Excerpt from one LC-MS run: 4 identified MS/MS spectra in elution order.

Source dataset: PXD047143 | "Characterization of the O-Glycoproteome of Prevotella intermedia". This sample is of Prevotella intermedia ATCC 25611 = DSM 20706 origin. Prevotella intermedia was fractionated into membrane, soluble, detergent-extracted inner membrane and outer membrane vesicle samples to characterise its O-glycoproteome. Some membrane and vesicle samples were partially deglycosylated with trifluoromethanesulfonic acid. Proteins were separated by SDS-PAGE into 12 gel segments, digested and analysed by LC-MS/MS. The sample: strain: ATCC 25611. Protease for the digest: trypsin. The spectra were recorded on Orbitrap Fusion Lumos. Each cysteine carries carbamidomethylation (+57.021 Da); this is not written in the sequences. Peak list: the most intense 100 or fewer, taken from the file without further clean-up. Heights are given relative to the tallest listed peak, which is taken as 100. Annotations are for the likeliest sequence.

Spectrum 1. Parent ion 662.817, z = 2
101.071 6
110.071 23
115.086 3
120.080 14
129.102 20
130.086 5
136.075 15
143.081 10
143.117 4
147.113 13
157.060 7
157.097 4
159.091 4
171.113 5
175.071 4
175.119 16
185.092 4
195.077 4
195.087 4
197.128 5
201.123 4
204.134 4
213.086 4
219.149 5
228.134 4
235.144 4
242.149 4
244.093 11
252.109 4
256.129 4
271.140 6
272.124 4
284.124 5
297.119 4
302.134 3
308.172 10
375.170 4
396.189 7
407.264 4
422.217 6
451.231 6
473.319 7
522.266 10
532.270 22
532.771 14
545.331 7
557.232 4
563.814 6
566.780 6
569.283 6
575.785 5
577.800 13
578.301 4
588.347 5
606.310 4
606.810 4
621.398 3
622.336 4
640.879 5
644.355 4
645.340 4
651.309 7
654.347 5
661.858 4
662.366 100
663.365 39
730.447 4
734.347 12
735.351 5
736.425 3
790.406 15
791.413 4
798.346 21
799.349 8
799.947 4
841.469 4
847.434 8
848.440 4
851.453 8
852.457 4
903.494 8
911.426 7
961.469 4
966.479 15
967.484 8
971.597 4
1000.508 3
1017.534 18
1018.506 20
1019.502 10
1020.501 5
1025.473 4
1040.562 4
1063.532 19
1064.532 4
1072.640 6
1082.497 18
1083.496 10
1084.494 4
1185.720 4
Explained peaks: 147.113: y1; 407.264: y3; 621.398: y5; 736.425: y6; 851.453: y7; 966.479: y8; 1063.532: y9; 532.270: y9++; 575.785: y10++; 175.071: b2; 129.102: y1-H2O; 130.086: y1-NH3; 566.780: y10-H2O++; 157.060: b2-H2O; 244.093: b3-H2O; 272.124: internal-SSP; 120.080: immonium F; 532.771: y9++ 13C; 852.457: y7 13C; 967.484: y8 13C; 1064.532: y9 13C
Sequence: SSSPDDDTLFLK
Match probability: 0.99
Cleavages seen: 8 of 11
Probable second peptide in the scan: AAVGNIM[Oxidation]EAFER, 2+, precursor 662.32. Ions: 143.081: b2; 175.119: y1; 242.149: b3; 451.231: y3; 522.266: y4; 651.309: y5; 798.346: y6; 911.426: y7; 1025.473: y8; 1082.497: y9

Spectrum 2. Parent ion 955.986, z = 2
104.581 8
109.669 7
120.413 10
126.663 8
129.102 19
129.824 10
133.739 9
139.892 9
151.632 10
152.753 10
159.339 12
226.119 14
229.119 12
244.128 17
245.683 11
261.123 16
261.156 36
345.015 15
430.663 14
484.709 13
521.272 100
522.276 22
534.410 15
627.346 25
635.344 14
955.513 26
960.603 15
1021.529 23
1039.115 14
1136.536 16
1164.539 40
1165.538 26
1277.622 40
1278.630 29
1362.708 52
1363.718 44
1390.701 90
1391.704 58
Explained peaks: 261.156: y2; 521.272: y4; 627.346: b5; 1164.539: b9; 1277.622: b10; 1390.701: b11; 129.102: y1-H2O; 244.128: y2-NH3; 1136.536: a9; 1362.708: a11; 229.119: internal-LD; 261.123: internal-PY; 522.276: y4 13C; 1165.538: b9 13C; 1278.630: b10 13C; 1363.718: a11 13C; 1391.704: b11 13C
Sequence: LRELDTFCEILPYNK
Match probability: 0.90
Cleavages seen: 5 of 14
Species: Prevotella intermedia

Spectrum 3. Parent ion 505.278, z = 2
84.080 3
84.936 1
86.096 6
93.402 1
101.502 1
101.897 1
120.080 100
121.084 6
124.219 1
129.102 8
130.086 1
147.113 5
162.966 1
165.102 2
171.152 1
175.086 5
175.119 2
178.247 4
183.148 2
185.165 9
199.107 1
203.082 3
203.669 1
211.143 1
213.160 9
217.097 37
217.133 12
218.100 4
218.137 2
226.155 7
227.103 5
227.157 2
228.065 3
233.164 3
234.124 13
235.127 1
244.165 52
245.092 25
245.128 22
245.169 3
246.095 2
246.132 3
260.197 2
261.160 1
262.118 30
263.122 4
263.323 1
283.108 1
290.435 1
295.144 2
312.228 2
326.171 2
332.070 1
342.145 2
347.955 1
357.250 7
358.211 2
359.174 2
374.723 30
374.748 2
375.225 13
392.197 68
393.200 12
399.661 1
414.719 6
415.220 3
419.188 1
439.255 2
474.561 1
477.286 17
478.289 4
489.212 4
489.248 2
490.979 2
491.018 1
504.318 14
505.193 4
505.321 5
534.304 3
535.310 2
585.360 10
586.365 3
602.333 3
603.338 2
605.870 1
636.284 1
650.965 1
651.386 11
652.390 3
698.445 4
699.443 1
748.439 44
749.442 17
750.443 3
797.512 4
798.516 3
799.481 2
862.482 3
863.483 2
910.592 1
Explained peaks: 147.113: y1; 244.165: y2; 357.250: y3; 651.386: y5; 748.439: y6; 374.723: y6++; 862.482: y7; 262.118: b2; 359.174: b3; 129.102: y1-H2O; 130.086: y1-NH3; 226.155: y2-H2O; 245.092: b2-NH3; 342.145: b3-NH3; 489.212: b4-NH3; 636.284: b5-NH3; 234.124: a2; 183.148: internal-IP-CO; 211.143: internal-IP; 217.133: internal-PF-CO; 233.164: internal-FI-CO; 245.128: internal-PF; 261.160: internal-FI; 295.144: internal-FF; 358.211: internal-FIP; 392.197: internal-PFF; 602.333: internal-PFFIP; 84.080: immonium K-NH3; 86.096: immonium L/I; 120.080: immonium F; 121.084: immonium F 13C; 218.137: internal-PF-CO 13C; 227.157: y2-H2O 13C; 235.127: a2 13C; 245.169: y2 13C; 246.095: b2-NH3 13C; 246.132: internal-PF 13C; 263.122: b2 13C; 375.225: y6++ 13C; 393.200: internal-PFF 13C; 603.338: internal-PFFIP 13C; 652.390: y5 13C; 749.442: y6 13C; 750.443: y6 13C2; 863.483: y7 13C
Sequence: FNPFFIPK
Match probability: 0.99
Cleavages seen: 6 of 7
Species: Prevotella intermedia
Probable second peptide in the scan: VLVIPVELK, 2+, precursor 505.34. Ions: 213.160: b2; 260.197: y2; 312.228: b3; 585.360: y5; 698.445: y6; 797.512: y7; 910.592: y8

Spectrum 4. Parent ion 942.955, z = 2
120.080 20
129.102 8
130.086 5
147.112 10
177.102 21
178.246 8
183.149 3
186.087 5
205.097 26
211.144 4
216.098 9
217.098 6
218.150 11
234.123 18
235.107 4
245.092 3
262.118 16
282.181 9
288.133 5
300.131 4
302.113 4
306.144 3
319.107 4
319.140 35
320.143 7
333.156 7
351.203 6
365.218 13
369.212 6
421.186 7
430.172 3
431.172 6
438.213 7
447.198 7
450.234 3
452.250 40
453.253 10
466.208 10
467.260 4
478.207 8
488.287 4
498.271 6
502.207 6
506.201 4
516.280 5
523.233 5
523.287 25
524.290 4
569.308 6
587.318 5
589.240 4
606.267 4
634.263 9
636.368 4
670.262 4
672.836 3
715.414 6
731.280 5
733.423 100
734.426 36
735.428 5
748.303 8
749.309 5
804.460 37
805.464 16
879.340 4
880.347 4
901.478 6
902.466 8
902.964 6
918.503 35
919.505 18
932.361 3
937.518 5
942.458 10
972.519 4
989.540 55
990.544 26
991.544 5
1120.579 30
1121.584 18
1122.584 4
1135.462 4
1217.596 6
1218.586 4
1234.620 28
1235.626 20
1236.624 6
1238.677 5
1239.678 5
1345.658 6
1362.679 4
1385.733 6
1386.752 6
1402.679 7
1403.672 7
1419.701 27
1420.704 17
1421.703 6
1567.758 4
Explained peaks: 147.112: y1; 218.150: y2; 365.218: y3; 452.250: y4; 523.287: y5; 636.368: y6; 733.423: y7; 804.460: y8; 918.503: y9; 989.540: y10; 1120.579: y11; 1234.620: y12; 1362.679: y13; 1419.701: y14; 205.097: b2; 319.140: b3; 466.208: b4; 523.233: b5; 129.102: y1-H2O; 130.086: y1-NH3; 715.414: y7-H2O; 901.478: y9-NH3; 972.519: y10-NH3; 1217.596: y12-NH3; 1345.658: y13-NH3; 672.836: y13-H2O++; 1402.679: y14-NH3; 302.113: b3-NH3; 506.201: b5-NH3; 634.263: b6-NH3; 748.303: b7-NH3; 879.340: b8-NH3; 1135.462: b11-NH3; 177.102: a2; 438.213: a4; 183.149: internal-PL-CO; 186.087: internal-GQ; 211.144: internal-PL; 217.098: internal-SF-H2O; 234.123: internal-FN-CO; 235.107: internal-SF; 262.118: internal-FN; 282.181: internal-APL; 288.133: internal-ASF-H2O; 300.131: internal-GQN; 306.144: internal-ASF; 333.156: internal-FGQ; 369.212: internal-PLAS; 431.172: internal-GQNM; 447.198: internal-NFGQ; 516.280: internal-PLASF; 587.318: internal-PLASFA; 120.080: immonium F; 320.143: b3 13C; 453.253: y4 13C; 524.290: y5 13C; 734.426: y7 13C; 735.428: y7 13C2; 749.309: b7-NH3 13C; 805.464: y8 13C; 880.347: b8-NH3 13C; 919.505: y9 13C; 990.544: y10 13C; 991.544: y10 13C2; 1121.584: y11 13C; 1122.584: y11 13C2; 1235.626: y12 13C; 1236.624: y12 13C2; 1403.672: y14-NH3 13C; 1420.704: y14 13C; 1421.703: y14 13C2
Sequence: GFNFGQNMANAPLASFAK
Match probability: 0.99
Cleavages seen: 16 of 17